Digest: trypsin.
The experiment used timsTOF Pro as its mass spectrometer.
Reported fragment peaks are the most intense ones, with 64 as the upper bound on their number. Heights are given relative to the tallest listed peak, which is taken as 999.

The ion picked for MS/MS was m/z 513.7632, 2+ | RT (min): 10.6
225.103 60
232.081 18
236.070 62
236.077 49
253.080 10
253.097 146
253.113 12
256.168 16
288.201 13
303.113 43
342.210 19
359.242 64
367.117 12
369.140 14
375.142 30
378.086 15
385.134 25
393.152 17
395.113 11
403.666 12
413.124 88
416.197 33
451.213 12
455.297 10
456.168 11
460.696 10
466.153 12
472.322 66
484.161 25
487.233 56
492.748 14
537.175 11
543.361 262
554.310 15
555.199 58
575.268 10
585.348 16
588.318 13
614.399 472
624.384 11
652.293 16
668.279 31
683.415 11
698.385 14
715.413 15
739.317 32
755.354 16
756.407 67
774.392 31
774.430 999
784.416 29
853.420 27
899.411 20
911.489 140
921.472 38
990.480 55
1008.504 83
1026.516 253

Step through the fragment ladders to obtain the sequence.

A precursor at m/z 513.7632 with charge 2+ means a neutral mass of 1025.512 Da.

Reading from the C-terminal end, the y series starts at water plus a proton (19.018):
y2 288.201: +269.183 = possibly L/I + R
y3 359.242: +71.041 = A
y4 472.322: +113.080 = L/I
y5 543.361: +71.039 = A
y6 614.399: +71.038 = A
y7 774.430: +160.031 = C(+57.02)
y8 911.489: +137.059 = H
Step from the last y ion to MH+: 115.03 = D

The b-ion series, read from the N-terminus, with a start of 1.007 (one proton):
b2 253.097: +252.090 = possibly D + H
b3 413.124: +160.027 = C(+57.02)
b4 484.161: +71.037 = A
b5 555.199: +71.038 = A
b6 668.279: +113.080 = L/I
b7 739.317: +71.038 = A
Beyond the last b ion, up to the whole peptide (MH+, less water): 269.19 = possibly L/I + R

What the steps support is DHC(cam)AALA<gap 269.183>; they leave the rest open. L stands for leucine or isoleucine, which have the same mass.

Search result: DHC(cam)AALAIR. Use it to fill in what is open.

IR accounts for the 269.183 gap (calc. 269.185).
Its calculated mass is 1025.508 Da, and the precursor gives 1025.512.

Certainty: very strong
Identified fragments:
* 253.097 = b2
* 256.168 = internal AAL
* 288.201 = y2
* 303.113 = internal C(cam)AA
* 342.210 = y3-NH3
* 359.242 = y3
* 395.113 = b3-H2O
* 413.124 = b3
* 416.197 = internal C(cam)AAL
* 455.297 = y4-NH3
* 456.168 = a4
* 466.153 = b4-H2O
* 472.322 = y4
* 484.161 = b4
* 543.361 = y5
* 555.199 = b5
* 614.399 = y6
* 668.279 = b6
* 739.317 = b7
* 774.430 = y7
* 911.489 = y8
* 1026.516 = precursor